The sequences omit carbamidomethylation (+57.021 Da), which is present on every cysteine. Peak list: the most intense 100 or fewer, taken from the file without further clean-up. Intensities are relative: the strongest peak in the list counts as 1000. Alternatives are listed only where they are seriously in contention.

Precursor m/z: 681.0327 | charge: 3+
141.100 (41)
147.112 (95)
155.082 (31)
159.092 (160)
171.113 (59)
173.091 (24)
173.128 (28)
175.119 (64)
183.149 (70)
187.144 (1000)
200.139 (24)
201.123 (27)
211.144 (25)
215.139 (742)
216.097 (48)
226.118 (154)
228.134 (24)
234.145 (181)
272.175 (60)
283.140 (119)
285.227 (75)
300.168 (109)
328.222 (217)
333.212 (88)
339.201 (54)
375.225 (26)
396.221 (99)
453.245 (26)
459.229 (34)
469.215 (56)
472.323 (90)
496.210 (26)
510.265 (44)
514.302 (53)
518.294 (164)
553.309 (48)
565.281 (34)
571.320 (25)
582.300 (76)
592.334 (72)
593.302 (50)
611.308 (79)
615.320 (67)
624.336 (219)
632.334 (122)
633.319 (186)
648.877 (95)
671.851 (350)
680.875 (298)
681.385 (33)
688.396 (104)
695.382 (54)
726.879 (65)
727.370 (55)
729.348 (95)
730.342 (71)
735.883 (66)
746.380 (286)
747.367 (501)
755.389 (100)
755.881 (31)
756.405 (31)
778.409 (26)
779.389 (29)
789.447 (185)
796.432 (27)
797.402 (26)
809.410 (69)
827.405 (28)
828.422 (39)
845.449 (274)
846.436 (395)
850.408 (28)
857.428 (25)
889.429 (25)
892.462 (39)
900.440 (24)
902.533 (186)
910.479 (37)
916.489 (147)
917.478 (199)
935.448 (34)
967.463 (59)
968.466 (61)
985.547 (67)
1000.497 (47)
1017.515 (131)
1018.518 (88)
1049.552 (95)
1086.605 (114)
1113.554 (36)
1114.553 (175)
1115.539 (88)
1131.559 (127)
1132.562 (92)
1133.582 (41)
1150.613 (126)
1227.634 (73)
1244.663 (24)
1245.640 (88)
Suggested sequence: TILWGPQLNTAVNN[Deamidated]GQVSK
Confidence: 45%
Lower-ranked matches: TILWGPQLNTAVNNGQVSK isolated at M+1 (prob. 20%); TILWGPQLNTAVN[Deamidated]NGQVSK (prob. 15%); TILWGPQLN[Deamidated]TAVNNGQVSK (prob. 5%)
Protein's organism: Sordaria macrospora
Assignments (best match):
147.112 y1 +K
234.145 y2 +S
333.212 y3 +V
518.294 y5 +GQ
633.319 y6 +N[Deamidated]
747.367 y7 +N
846.436 y8 +V
1245.640 y12
735.883 y14^2 +PQ
857.428 y16^2 +WG
215.139 b2 +TI
328.222 b3 +L
514.302 b4 +W
571.320 b5 +G
796.432 b7 +PQ
729.348 y7-H2O
730.342 y7-NH3
828.422 y8-H2O
900.440 y9-NH3
1000.497 y10-H2O
1114.553 y11-H2O
1115.539 y11-NH3
1227.634 y12-H2O
726.879 y14-H2O^2
727.370 y14-NH3^2
755.389 y15-H2O^2
755.881 y15-NH3^2
553.309 b5-H2O
187.144 a2
155.082 internal GP
171.113 internal AV
173.091 internal TA
200.139 internal LN-CO
216.097 internal NT
226.118 internal PQ
228.134 internal LN
272.175 internal LW-CO
283.140 internal GPQ
300.168 internal LW
339.201 internal PQL
396.221 internal GPQL
453.245 internal PQLN
469.215 internal WGPQ
159.092 imm(W)

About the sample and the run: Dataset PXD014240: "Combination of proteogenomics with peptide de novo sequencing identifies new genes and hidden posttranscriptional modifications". The biological source of the sample is Sordaria macrospora. Recorded for this sample: strain: R19027 (wild type); genotype: wild type; genome: PRJNA391581; material: mycelium; time: 7 days; medium: BMM liquid medium; method: trypsin digestion, pH 8. Protease: trypsin.